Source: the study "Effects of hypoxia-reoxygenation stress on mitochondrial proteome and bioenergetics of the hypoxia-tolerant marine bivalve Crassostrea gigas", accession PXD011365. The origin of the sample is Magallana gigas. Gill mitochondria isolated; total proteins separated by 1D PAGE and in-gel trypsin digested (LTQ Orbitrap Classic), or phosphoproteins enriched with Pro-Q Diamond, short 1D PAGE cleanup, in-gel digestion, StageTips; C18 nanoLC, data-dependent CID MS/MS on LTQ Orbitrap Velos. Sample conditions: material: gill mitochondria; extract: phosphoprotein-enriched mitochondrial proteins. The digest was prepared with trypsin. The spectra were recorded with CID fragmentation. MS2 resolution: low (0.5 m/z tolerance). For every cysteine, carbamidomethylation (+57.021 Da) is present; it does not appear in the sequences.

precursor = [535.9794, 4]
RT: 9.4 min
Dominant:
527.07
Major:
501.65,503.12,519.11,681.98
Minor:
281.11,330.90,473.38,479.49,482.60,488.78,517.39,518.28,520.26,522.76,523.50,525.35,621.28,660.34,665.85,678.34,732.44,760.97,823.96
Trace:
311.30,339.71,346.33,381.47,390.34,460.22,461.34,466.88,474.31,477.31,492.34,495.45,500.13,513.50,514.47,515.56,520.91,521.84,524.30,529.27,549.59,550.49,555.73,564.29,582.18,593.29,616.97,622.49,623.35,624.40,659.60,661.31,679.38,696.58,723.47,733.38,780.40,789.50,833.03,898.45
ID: SANKKEDEDDDDTGGSMAQK [confident]
Elemental formula: C82H133N25O40S
Monoisotopic mass: 2139.8862 Da
Precursor mass error: +1.1 ppm
Explained intensity: 19%
Bond coverage: 7 of 19
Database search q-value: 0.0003
Precursor neutral mass: 2139.888 Da
Order not fixed by the main ion series: S1-K5, E6-D12, A18-K20
Marked peaks:
- y3, 346.33
- y4, 477.31
- b13 3+, 488.78
- b5, 529.27
- y5, 564.29
- y6, 621.28
- y7, 678.34
- y7 isotope, 679.38
- b12 2+, 681.98
- b13 2+, 732.44